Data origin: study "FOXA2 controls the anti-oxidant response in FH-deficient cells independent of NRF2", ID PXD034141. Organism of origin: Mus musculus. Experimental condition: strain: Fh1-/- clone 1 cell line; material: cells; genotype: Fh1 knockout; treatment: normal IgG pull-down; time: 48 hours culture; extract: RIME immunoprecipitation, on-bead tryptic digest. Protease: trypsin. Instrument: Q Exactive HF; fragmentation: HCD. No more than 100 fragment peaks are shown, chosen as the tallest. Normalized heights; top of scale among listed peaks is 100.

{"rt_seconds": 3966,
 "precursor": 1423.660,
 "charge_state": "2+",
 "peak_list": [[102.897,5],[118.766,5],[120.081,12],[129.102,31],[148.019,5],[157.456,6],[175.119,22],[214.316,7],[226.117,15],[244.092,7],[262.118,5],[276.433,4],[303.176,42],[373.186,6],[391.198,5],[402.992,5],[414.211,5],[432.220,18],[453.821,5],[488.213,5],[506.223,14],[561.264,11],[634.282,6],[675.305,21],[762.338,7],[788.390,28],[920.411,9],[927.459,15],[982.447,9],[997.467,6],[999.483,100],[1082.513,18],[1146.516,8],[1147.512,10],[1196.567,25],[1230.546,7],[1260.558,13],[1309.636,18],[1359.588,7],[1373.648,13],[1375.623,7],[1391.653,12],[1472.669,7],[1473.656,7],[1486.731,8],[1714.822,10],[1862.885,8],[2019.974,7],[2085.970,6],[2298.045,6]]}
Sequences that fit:
#1 FN[+0.9840]KDQQSAFYEILNM[+15.9949]PNLNEEQR via the M+1 peak 0.90
Mods: deamidation on N2 and oxidation on M15 | Formula: C123H185N33O43S | Bonds covered: 17 of 22 | Organism: Staphylococcus aureus | Precursor neutral mass: 2845.305 Da (M+1 peak)
Peaks accounted for:
m/z 175.119: y1
m/z 303.176: y2
m/z 432.220: y3
m/z 561.264: y4
m/z 675.305: y5
m/z 788.390: y6
m/z 999.483: y8
m/z 1146.516: y9
m/z 1260.558: y10
m/z 1373.648: y11
m/z 1486.731: y12
m/z 391.198: b3
m/z 506.223: b4
m/z 634.282: b5
m/z 762.338: b6
m/z 920.411: b8
m/z 1230.546: b10
m/z 1359.588: b11
m/z 1472.669: b12
m/z 414.211: y3-H2O
m/z 1196.567: y10-CH4SO
m/z 2019.974: y17-CH4SO
m/z 373.186: b3-H2O
m/z 488.213: b4-H2O
m/z 244.092: internal DQ
m/z 120.081: immonium F
m/z 1147.512: y9 13C